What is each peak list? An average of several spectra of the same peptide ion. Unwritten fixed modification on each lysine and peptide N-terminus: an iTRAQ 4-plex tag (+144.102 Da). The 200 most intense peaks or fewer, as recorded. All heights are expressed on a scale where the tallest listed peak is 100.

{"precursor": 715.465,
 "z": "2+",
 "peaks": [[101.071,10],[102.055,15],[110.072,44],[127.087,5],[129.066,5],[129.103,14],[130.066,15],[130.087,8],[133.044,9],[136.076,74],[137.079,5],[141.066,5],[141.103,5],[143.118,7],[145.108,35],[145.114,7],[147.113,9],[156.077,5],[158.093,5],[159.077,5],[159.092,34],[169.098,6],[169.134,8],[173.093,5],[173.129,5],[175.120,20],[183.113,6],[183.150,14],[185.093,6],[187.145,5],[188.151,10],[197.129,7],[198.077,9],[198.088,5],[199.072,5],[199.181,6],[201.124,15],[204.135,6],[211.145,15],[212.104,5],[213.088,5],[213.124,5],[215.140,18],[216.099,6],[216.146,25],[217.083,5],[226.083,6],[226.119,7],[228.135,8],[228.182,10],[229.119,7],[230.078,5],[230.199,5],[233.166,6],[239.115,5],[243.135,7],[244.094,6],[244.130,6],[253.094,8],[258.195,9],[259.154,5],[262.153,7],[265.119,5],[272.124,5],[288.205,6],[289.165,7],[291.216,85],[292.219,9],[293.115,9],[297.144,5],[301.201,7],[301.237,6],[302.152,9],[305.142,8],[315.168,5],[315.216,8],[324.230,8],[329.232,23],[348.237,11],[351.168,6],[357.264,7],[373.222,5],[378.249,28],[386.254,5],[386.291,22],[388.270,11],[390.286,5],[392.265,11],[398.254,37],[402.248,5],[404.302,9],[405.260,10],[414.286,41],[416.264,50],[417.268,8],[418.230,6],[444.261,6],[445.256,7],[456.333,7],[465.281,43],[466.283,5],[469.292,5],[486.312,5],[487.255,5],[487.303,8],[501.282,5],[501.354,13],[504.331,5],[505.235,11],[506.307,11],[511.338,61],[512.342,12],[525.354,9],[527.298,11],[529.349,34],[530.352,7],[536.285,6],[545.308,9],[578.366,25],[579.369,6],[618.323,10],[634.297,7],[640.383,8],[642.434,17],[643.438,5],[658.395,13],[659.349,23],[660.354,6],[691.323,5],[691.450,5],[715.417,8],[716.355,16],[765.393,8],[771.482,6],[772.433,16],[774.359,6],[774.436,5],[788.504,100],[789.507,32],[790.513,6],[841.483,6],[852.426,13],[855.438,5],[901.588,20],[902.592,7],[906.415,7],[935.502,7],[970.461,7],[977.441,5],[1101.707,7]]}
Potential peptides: {"AISIIPIISSK": "99%"}
Elemental formula: C61[13C]6H120N14[15N]2O17
Matched intensity: 41%
Residues the ladder does not order: none
Marked peaks: [(291.216, "y1"), (378.249, "y2"), (465.281, "y3"), (578.366, "y4"), (691.450, "y5"), (788.504, "y6"), (901.588, "y7"), (1101.707, "y9"), (216.146, "b1"), (329.232, "b2"), (416.264, "b3"), (529.349, "b4"), (642.434, "b5"), (771.482, "y6-NH3"), (398.254, "b3-H2O"), (511.338, "b4-H2O"), (188.151, "a1"), (301.237, "a2"), (388.270, "a3"), (501.354, "a4"), (324.230, "int(IIP)"), (145.108, "cleaved tag"), (292.219, "y1 M+1"), (417.268, "b3 M+1"), (466.283, "y3 M+1"), (512.342, "b4-H2O M+1"), (530.352, "b4 M+1"), (579.369, "y4 M+1"), (643.438, "b5 M+1"), (789.507, "y6 M+1"), (790.513, "y6 M+2"), (902.592, "y7 M+1")]

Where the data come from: Organism(s): Plasmodium falciparum. The method of fragmentation was HCD.